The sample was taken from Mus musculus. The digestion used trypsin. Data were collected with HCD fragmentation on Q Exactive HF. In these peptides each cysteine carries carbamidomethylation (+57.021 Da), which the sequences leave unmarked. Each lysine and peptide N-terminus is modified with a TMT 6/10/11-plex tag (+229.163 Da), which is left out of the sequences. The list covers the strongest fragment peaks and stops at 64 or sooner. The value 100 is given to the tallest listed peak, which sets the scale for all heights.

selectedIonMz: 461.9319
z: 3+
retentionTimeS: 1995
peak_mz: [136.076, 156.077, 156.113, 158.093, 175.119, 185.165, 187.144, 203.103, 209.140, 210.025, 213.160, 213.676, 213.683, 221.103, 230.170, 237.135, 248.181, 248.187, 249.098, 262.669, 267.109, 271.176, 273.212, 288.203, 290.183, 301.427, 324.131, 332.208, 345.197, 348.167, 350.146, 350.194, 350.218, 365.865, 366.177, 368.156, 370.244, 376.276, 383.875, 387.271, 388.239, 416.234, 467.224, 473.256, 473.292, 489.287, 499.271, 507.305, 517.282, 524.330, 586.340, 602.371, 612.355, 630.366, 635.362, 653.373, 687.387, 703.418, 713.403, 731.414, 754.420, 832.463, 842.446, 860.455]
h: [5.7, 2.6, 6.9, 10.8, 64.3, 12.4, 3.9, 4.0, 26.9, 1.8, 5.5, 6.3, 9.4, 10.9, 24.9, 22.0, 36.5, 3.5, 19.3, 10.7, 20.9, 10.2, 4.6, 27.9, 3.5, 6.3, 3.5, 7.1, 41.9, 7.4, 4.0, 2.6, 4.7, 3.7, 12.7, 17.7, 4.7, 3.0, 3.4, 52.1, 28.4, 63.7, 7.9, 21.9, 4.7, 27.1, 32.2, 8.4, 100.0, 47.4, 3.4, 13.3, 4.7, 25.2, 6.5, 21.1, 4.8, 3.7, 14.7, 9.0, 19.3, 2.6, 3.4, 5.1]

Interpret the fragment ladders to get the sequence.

At charge 3+, a precursor m/z of 461.9319 gives a neutral mass of 1382.774 Da.

y ladder from the C-terminus, baseline water + proton = 19.018:
y1 175.119: +156.101 = R
y2 288.203: +113.084 = L/I
y3 387.271: +99.068 = V
y4 524.330: +137.059 = H
y5 653.373: +129.043 = E
y6 754.420: +101.047 = T
End of the y ladder to MH+: 629.36 = a gap, left open

We read the b series from the N-terminus, starting from a proton (1.007):
b1 345.197: +344.190 = D with the terminal +229.16
b2 416.234: +71.037 = A
b3 517.282: +101.048 = T
b4 630.366: +113.084 = L/I
b5 731.414: +101.048 = T
b6 860.455: +129.041 = E

The peptide matched here is DATLTEHVIR; its mass is calculated as 1382.772 Da. These steps cannot tell L from I.

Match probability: 99%
Fragment ions: y1 at 175.119, y2 at 288.203, y3 at 387.271, y4 at 524.330, y4^2 at 262.669, y5 at 653.373, y6 at 754.420, b1 at 345.197, b2 at 416.234, b3 at 517.282, b4 at 630.366, b5 at 731.414, b6 at 860.455, y1-17 at 158.093, y2-17 at 271.176, y3-17 at 370.244, y4-17 at 507.305, y5-18 at 635.362, b3-18 at 499.271, b4-18 at 612.355, b5-18 at 713.403, b6-18 at 842.446, a2 at 388.239, a3 at 489.287, a4 at 602.371, a5 at 703.418, a6 at 832.463, internal VI-28 at 185.165, internal HV-28 at 209.140, internal VI at 213.160, internal HV at 237.135, internal EH-18 at 249.098, internal EH at 267.109, internal EHV-18 at 348.167, internal TEH-18 at 350.146, internal HVI at 350.218, internal EHV at 366.177, internal TEH at 368.156, internal TEHV at 467.224, tag ion at 230.170